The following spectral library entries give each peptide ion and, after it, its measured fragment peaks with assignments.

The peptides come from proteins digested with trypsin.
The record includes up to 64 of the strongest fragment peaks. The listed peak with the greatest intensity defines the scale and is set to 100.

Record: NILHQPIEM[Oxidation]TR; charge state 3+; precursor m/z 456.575
* 120.081 , 100
* 127.086 , 14
* 136.076 , 36
* 141.102 , 29
* 142.123 , 16
* 143.118 , 15
* 155.092 , 13
* 155.118 , 29
* 157.133 , 15
* 158.093 , 20 y(1)-NH3
* 159.113 , 21
* 166.061 , 18
* 171.113 , 25
* 173.129 , 34
* 175.119 , 95 y(1)
* 177.102 , 20
* 183.113 , 22
* 183.149 , 19
* 187.144 , 30
* 197.129 , 13
* 200.139 , 100 a(2)
* 201.123 , 13
* 215.139 , 28
* 223.156 , 14
* 228.134 , 16 b(2)
* 234.124 , 23
* 249.098 , 13
* 251.068 , 13
* 251.150 , 89
* 266.125 , 30
* 272.172 , 15
* 283.624 , 16
* 319.122 , 14
* 359.203 , 20 y(3)-CH4SO
* 378.195 , 17
* 379.208 , 40 int(LHQ)
* 390.177 , 25
* 396.653 , 15
* 423.200 , 15 y(3)
* 447.270 , 24
* 470.236 , 16
* 482.235 , 20
* 488.246 , 74 y(4)-CH4SO
* 530.302 , 14
* 534.233 , 13 y(4)-H2O
* 547.297 , 19
* 552.242 , 51 y(4)
* 569.250 , 27
* 572.278 , 14
* 589.369 , 23
* 594.305 , 22
* 691.388 , 28
* 698.287 , 28
* 698.383 , 67 y(6)-CH4SO
* 699.395 , 25
* 717.371 , 16
* 734.394 , 44
* 755.387 , 27
* 762.381 , 55 y(6)
* 781.364 , 16
* 798.391 , 48
* 799.353 , 22
* 826.441 , 21 y(7)-CH4SO
* 890.438 , 14 y(7)
Est. probability: 0.99